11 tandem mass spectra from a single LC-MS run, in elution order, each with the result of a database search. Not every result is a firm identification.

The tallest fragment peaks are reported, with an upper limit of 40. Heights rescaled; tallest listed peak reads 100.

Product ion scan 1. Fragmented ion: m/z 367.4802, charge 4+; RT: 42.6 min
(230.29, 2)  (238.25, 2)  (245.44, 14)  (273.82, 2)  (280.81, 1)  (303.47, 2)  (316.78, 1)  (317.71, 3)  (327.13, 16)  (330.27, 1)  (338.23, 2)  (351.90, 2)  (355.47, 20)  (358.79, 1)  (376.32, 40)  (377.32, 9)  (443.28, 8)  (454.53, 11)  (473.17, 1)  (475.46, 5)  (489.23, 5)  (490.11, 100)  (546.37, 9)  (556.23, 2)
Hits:
1) [+229.1629]-KHHFGAALK[+229.1629] (unlikely)
2) K[+229.1629]HHFGAALK[+229.1629] (unlikely)
The peaks do not settle the modification site.
Peak assignments for the first candidate: b7++ = 490.11 | y1 = 376.32 | b7+++ = 327.13 | y2++ = 245.44 | b6++ = 454.53 | y1 iso1 = 377.32 | b8++ = 546.37 | y2 = 489.23

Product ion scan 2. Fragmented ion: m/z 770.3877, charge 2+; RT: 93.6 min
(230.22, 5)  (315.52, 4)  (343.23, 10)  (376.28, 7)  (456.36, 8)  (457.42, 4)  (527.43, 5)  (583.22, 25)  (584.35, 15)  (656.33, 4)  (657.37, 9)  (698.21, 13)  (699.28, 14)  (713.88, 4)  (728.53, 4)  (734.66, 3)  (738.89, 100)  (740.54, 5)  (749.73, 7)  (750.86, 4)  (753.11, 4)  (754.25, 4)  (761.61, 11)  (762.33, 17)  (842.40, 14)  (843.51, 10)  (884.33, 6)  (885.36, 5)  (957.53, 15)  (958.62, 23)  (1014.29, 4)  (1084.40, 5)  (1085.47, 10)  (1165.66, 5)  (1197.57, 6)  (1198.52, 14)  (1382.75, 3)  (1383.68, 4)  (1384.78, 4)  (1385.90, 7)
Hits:
1) [+229.1629]-IIAEAN[+0.9840]DMYNR (probable)
Peak assignments: y4 = 583.22 | p-NH3++ = 762.33 | b7 = 957.53 | b6 = 842.40 | y5 = 698.21 | p-H2O++ = 761.61 | b1 = 343.23 | b6 iso1 = 843.51 | b2 = 456.36 | y7 = 884.33 | y10 = 1197.57 | y9 = 1084.40 | b3 = 527.43 | y7 iso1 = 885.36 | b4 = 656.33

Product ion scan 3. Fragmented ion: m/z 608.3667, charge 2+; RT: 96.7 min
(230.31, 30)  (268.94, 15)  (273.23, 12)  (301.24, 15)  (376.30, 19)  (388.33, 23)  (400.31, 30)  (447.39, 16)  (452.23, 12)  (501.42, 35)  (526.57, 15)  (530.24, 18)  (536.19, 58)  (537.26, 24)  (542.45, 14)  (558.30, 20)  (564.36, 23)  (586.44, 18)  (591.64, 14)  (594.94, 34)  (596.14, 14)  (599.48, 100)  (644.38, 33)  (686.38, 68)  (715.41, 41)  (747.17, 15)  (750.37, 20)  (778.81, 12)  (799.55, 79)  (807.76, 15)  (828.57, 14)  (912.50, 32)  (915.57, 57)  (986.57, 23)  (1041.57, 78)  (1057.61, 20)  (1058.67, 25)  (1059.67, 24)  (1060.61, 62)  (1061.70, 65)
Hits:
1) [+229.1629]-ASLGQLLER (confident)
Peak assignments: p-H2O++ = 599.48 | b6 = 799.55 | b8 = 1041.57 | b5 = 686.38 | y8 = 915.57 | y6 = 715.41 | b3 = 501.42 | b7 = 912.50 | b2 = 388.33 | b4 = 558.30 | y4 = 530.24 | b1 = 301.24 | y7 = 828.57 | a1 = 273.23

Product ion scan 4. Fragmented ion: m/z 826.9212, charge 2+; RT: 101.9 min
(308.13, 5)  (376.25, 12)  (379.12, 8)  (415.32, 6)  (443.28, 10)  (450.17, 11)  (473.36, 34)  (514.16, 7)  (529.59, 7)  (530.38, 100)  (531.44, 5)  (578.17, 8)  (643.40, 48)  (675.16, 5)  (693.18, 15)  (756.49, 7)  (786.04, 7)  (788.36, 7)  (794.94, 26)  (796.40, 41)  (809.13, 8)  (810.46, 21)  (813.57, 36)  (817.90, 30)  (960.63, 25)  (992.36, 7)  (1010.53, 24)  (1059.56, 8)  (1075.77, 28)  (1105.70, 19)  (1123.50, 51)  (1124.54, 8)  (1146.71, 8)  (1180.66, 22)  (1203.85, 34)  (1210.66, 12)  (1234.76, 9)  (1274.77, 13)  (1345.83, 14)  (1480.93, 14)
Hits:
1) C[+57.0215]M[+15.9949]AAGADFGLLGPK[+229.1629] (confident)
Peak assignments: y3 = 530.38 | b11 = 1123.50 | y4 = 643.40 | y6 = 813.57 | y10 = 1203.85 | y2 = 473.36 | p-H2O++ = 817.90 | y8 = 1075.77 | y7 = 960.63 | b10 = 1010.53 | b12 = 1180.66 | b7 = 693.18 | y12 = 1345.83 | y11 = 1274.77 | y1 = 376.25 | b4 = 450.17 | y9 = 1146.71 | b3 = 379.12 | b11 iso1 = 1124.54 | b6 = 578.17 | y8-H2O++ = 529.59 | y5 = 756.49 | b10-H2O = 992.36 | y3 iso1 = 531.44 | b2 = 308.13 | b7-H2O = 675.16

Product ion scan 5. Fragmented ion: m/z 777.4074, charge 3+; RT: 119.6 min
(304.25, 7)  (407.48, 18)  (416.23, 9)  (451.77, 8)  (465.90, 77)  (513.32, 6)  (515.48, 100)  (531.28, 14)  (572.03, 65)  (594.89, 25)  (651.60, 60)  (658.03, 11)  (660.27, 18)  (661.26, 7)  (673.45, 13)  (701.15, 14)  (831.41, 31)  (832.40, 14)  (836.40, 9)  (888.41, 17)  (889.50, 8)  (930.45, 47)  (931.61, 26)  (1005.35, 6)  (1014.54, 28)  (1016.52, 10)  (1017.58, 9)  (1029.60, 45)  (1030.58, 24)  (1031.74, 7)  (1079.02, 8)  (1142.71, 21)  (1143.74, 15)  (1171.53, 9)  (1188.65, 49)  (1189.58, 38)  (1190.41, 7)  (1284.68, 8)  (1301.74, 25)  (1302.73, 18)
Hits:
1) [+229.1629]-ESNITGVVIN[+0.9840]GQDIENLER (probable)
2) [+229.1629]-ESNITGVVINGQ[+0.9840]DIENLER (unlikely)
The peaks do not settle the modification site.
Peak assignments for the first candidate: b8++ = 515.48 | b7++ = 465.90 | b9++ = 572.03 | y11++ = 651.60 | y10 = 1188.65 | b7 = 930.45 | b8 = 1029.60 | y10 iso1 = 1189.58 | b6 = 831.41 | b7 iso1 = 931.61 | y10++ = 594.89 | y11 = 1301.74 | b8 iso1 = 1030.58 | b9 = 1142.71 | y5 = 660.27 | y11 iso1 = 1302.73 | y7 = 888.41 | b9 iso1 = 1143.74 | y12++ = 701.15 | b6 iso1 = 832.40 | y4 = 531.28 | b4 = 673.45 | b11++ = 658.03 | y8 = 1016.52 | b6++ = 416.23 | y10-NH3 = 1171.53 | b14++ = 836.40 | y7 iso1 = 889.50 | b18++ = 1079.02 | y11-NH3 = 1284.68 | y2 = 304.25 | y5 iso1 = 661.26 | y4-H2O = 513.32

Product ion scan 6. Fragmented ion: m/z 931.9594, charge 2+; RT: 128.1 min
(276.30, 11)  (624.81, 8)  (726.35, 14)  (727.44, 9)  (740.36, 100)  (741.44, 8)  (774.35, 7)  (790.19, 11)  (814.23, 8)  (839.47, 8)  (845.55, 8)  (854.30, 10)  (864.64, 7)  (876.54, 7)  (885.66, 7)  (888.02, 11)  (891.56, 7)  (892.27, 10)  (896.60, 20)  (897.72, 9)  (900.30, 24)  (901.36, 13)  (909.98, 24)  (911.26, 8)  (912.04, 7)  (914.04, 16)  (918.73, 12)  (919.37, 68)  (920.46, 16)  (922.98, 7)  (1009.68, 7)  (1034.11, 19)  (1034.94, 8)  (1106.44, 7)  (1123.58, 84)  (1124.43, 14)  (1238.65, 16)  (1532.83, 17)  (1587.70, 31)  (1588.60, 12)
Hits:
1) [+229.1629]-TFFN[+0.9840]NIGAFETDTR (confident)
Peak assignments: b4 = 740.36 | y10 = 1123.58 | b12 = 1587.70 | y8 = 896.60 | y13 = 1532.83 | y11 = 1238.65 | y10 iso1 = 1124.43 | b12 iso1 = 1588.60 | y2 = 276.30 | b5 = 854.30 | y8 iso1 = 897.72 | b4 iso1 = 741.44 | y7 = 839.47 | y10-NH3 = 1106.44 | y9 = 1009.68 | p-H2O++ = 922.98

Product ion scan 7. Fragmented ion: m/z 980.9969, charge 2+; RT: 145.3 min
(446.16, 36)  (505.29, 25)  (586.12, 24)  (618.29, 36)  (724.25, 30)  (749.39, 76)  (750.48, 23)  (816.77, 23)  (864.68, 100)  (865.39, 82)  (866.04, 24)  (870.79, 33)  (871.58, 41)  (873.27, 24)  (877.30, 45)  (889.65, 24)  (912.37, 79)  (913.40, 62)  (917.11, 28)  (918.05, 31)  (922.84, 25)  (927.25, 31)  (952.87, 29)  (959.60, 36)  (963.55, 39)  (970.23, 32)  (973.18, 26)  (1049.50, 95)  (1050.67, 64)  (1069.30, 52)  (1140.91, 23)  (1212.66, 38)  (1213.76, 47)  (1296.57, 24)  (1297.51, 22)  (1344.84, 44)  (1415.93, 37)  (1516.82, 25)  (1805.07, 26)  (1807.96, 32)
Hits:
1) [+229.1629]-SETAMYPMYALWIR (probable)
Peak assignments: y8 = 1049.50 | b6 = 912.37 | b5 = 749.39 | y8 iso1 = 1050.67 | y9 = 1212.66 | b2 = 446.16 | b4 = 618.29 | b5 iso1 = 750.48

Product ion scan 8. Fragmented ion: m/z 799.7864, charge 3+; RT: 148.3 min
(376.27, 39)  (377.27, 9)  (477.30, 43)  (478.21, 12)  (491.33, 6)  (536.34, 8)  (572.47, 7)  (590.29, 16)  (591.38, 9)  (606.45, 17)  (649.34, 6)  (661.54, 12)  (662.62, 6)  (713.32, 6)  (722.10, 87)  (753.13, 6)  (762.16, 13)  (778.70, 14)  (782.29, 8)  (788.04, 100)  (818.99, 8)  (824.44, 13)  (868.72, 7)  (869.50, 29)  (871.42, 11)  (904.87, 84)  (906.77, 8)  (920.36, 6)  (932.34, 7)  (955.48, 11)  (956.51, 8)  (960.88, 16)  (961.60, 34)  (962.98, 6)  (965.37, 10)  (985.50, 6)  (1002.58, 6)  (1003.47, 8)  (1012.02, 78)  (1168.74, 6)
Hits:
1) [+229.1629]-VVNTN[+0.9840]ITGTVNVMYALTK[+229.1629] (possible)
2) [+229.1629]-VVN[+0.9840]TNITGTVNVMYALTK[+229.1629] (possible)
The peaks do not settle the modification site.
Peak assignments for the first candidate: b12++ = 722.10 | b15++ = 904.87 | b17++ = 1012.02 | y2 = 477.30 | y1 = 376.27 | b10-H2O++ = 606.45 | y3 = 590.29 | b16++ = 960.88 | y5 = 824.44 | y4 = 661.54 | y2 iso1 = 478.21 | y6 = 955.48 | b6 = 871.42 | y1 iso1 = 377.27 | y6 iso1 = 956.51 | y3-H2O = 572.47 | y16++ = 985.50 | y8 = 1168.74 | y4 iso1 = 662.62 | b17-H2O++ = 1002.58

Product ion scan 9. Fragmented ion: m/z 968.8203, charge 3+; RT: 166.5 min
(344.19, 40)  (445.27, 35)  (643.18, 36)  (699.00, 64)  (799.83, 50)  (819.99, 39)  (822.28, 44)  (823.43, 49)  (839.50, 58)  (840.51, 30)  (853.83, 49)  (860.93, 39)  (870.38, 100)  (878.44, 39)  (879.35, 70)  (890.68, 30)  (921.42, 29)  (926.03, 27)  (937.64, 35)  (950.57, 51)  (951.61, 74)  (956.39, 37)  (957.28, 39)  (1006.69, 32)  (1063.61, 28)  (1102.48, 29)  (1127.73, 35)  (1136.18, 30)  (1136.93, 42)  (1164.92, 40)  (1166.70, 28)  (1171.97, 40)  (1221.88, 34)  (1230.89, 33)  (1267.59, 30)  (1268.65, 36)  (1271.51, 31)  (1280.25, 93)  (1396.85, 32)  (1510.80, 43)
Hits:
1) [+229.1629]-NVGPEISQNDLLQTC[+57.0215]QPFGMVSQL (probable)
Peak assignments: b14++ = 870.38 | b6 = 839.50 | b1 = 344.19 | b19++ = 1164.92 | b14-H2O++ = 860.93 | y8 = 878.44 | y9 = 1006.69 | b11 = 1396.85 | b6 iso1 = 840.51 | b18++ = 1136.18 | y11 = 1267.59 | y10 = 1166.70 | y16++ = 926.03

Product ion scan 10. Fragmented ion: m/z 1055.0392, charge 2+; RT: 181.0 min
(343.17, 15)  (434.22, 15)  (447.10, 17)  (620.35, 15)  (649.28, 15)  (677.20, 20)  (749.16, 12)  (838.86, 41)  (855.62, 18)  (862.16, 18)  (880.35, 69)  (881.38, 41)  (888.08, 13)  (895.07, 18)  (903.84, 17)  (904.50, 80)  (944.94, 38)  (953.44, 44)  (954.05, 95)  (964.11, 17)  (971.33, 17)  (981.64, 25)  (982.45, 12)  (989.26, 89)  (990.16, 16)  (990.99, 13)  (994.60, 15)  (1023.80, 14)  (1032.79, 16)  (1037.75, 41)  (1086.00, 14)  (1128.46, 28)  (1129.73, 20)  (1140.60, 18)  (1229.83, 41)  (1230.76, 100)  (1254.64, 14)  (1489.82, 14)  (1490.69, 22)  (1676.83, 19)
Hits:
1) [+229.1629]-IIGWGVDGTTPYWMVAN (probable)
Peak assignments: y7 = 880.35 | b10 = 1229.83 | y7 iso1 = 881.38 | b9 = 1128.46 | y8 = 981.64 | b6 = 855.62 | y4 = 434.22 | y5 = 620.35 | b1 = 343.17 | y11 = 1254.64 | b12 = 1489.82 | y8 iso1 = 982.45

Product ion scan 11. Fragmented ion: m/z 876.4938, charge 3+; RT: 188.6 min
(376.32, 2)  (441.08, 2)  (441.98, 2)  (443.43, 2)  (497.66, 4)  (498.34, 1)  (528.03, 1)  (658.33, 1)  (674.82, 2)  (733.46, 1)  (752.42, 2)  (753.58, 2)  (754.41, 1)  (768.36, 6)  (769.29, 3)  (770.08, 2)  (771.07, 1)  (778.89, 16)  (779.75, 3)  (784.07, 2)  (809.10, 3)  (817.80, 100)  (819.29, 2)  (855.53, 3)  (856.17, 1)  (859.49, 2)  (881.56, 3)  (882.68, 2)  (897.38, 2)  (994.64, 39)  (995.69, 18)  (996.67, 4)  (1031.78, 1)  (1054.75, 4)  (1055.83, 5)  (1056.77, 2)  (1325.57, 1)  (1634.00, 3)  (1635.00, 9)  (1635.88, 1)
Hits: unidentified

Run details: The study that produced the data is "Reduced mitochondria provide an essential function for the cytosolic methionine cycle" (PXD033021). Material from Paratrimastix pyriformis was analysed. Sample conditions: material: cells; tmt channels: differential centrifugation subcellular fractions (LOPIT). Digested with trypsin. Acquired on Orbitrap Fusion with CID. Fragment tolerance: 0.5 m/z.